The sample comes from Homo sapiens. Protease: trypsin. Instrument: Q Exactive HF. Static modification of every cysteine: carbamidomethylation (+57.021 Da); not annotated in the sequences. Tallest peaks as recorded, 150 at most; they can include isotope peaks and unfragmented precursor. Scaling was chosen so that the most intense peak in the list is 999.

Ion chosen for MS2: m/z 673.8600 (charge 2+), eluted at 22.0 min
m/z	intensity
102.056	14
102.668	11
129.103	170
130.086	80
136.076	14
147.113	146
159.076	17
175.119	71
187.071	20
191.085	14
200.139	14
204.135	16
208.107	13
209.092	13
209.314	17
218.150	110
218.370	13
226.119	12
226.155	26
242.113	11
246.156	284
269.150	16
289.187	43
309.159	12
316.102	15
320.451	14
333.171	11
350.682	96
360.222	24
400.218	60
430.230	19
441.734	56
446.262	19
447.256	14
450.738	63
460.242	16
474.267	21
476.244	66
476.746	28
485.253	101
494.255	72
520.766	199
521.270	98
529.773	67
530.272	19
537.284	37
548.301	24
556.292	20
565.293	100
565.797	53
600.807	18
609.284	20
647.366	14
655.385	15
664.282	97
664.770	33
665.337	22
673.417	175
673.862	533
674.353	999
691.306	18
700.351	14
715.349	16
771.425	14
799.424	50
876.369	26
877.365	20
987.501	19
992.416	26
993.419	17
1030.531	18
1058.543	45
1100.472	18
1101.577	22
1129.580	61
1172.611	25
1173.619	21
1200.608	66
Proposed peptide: RVSGHYVTSAAAK (high)
Modified residues: none; Chemical formula: C58H95N19O18; Source protein: Cordon-bleu protein-like 1 (COBLL1, Q53SF7); Residues: 874-886; Species: Homo sapiens; Order taken from the database: R1-H5
Peak labels: {"129.103": "y1-H2O", "130.086": "y1-NH3", "136.076": "Imm-Y", "147.113": "y1", "159.076": "internal-SA", "200.139": "y2-H2O", "218.150": "y2", "289.187": "y3", "350.682": "b6^2", "360.222": "y4", "400.218": "b7^2", "430.230": "y5-NH3", "441.734": "b8-H2O^2", "447.256": "y5", "450.738": "b8^2", "485.253": "b9-H2O^2", "494.255": "b9^2", "520.766": "b10-H2O^2", "521.270": "b10-H2O^2 iso1", "529.773": "b10^2", "530.272": "b10^2 iso1", "537.284": "b5", "548.301": "y6", "556.292": "b11-H2O^2", "565.293": "b11^2", "565.797": "b11^2 iso1", "600.807": "b12^2", "647.366": "y7", "665.337": "precursor-NH3^2", "673.862": "precursor^2", "700.351": "b6", "771.425": "a7", "799.424": "b7", "987.501": "b9", "1058.543": "b10", "1101.577": "a11", "1129.580": "b11", "1172.611": "y12-H2O", "1173.619": "y12-H2O iso1", "1200.608": "b12"}